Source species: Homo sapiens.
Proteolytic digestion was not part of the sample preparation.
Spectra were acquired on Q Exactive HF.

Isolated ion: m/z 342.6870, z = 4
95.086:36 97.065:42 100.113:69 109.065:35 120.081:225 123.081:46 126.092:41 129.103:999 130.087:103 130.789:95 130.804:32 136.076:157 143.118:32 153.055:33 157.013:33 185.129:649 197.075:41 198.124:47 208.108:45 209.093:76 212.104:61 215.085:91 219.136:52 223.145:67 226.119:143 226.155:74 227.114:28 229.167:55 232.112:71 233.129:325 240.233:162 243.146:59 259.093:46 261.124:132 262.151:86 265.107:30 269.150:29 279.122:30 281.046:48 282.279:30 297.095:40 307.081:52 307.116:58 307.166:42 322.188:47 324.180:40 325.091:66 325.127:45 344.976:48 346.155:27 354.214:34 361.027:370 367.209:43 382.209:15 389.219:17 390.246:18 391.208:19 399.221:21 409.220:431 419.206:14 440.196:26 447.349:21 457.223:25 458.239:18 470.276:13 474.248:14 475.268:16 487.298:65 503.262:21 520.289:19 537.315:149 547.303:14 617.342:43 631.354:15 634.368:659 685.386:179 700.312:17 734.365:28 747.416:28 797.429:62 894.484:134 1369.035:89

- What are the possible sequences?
  CKNKPYPKSRF
Assignment confidence: 0.99
Competing matches: none close

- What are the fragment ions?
  322.19 → y2
409.22 → y3
537.32 → y4
634.37 → y5
797.43 → y6
399.22 → y6++
894.48 → y7
232.11 → b2
346.16 → b3
474.25 → b4
734.37 → b6
391.21 → y3-H2O
520.29 → y4-NH3
617.34 → y5-NH3
215.09 → b2-NH3
457.22 → b4-NH3
389.22 → int KPY
503.26 → int NKPY
120.08 → immonium F
136.08 → immonium Y

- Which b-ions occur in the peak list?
  b2, b3, b4 and b6.

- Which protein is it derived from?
  Ribosomal protein uL16-like (RPL10L, Q96L21), residues 12 to 22 (other genes whose proteins hold it: 1).

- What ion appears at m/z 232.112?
  The ion at m/z 232.112 is b2, corresponding to the first 2 residues (CK), charge 1+.

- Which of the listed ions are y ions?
  y2, y3, y4, y5, y6 and y7.